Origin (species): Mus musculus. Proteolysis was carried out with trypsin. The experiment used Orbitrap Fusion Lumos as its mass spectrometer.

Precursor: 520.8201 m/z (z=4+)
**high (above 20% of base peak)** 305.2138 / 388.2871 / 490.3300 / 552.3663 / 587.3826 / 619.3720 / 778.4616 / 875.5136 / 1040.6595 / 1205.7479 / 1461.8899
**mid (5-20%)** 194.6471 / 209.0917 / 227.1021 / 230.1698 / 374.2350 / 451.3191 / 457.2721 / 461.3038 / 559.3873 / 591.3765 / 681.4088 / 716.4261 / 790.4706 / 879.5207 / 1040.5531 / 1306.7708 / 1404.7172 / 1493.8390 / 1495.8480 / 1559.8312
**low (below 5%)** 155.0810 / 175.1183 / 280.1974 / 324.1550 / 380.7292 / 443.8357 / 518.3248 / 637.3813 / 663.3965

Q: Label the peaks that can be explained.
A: 451.3191 y1 +K(+304.21), 552.3663 y2 +T, 681.4088 y3 +E, 778.4616 y4 +P, 875.5136 y5 +P, 1461.8899 y8 +PGK(+304.21), 490.3300 b2 +GK(+304.21), 619.3720 b3 +E, 716.4261 b4 +P, 1205.7479 b6 +GK(+304.21), 663.3965 y3-H2O, 380.7292 y4-H2O++, 591.3765 a3, 155.0810 int PG, 209.0917 int EP-H2O, 227.1021 int EP, 324.1550 int PPE, 587.3826 int PGK(+304.21), 305.2138 cleaved tag

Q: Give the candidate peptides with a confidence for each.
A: GK(+304.21)EPGK(+304.21)PPETK(+304.21) [very high, 99%]

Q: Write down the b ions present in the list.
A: b2, b3, b4 and b6.

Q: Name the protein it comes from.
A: Triadin (Trdn, E9Q9K5), residues 344 to 354.

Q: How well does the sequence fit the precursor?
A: The error is +0.2 ppm relative to the theoretical m/z of 520.8200.

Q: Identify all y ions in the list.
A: y1, y2, y3, y4, y5 and y8.